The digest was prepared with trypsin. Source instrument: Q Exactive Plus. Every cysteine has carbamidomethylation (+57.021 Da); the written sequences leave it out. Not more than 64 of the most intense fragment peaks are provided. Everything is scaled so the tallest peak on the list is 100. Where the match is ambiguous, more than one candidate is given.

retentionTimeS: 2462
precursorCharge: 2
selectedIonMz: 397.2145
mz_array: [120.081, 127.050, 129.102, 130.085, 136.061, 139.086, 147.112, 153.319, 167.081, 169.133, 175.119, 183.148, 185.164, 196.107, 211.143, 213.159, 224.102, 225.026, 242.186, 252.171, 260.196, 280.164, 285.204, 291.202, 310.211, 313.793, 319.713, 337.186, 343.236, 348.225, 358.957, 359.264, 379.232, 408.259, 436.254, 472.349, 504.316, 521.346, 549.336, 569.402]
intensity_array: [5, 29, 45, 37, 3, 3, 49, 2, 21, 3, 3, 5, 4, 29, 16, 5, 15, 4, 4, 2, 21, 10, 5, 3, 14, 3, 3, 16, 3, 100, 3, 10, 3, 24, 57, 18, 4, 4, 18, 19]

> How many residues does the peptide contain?
The peptide has 7 residues.

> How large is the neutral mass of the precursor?
792.414 Da, where the mass equals 2 times (m/z − 1.00728).

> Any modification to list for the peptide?
Yes. Reportable: phosphorylation on S2.

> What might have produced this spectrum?
GS(+79.97)PLVLK (0.99)

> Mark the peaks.
127.050 b2-H3PO4; 129.102 y1-H2O; 130.085 y1-NH3; 147.112 y1; 183.148 int. PL-CO; 185.164 int. LV-CO; 211.143 int. PL; 213.159 int. LV; 224.102 b3-H3PO4; 225.026 b2; 242.186 y2-H2O; 260.196 y2; 285.204 y5 2+; 310.211 int. PLV; 319.713 y6-H3PO4 2+; 337.186 b4-H3PO4; 348.225 prec-H3PO4 2+; 359.264 y3; 436.254 b5-H3PO4; 472.349 y4; 549.336 b6-H3PO4; 569.402 y5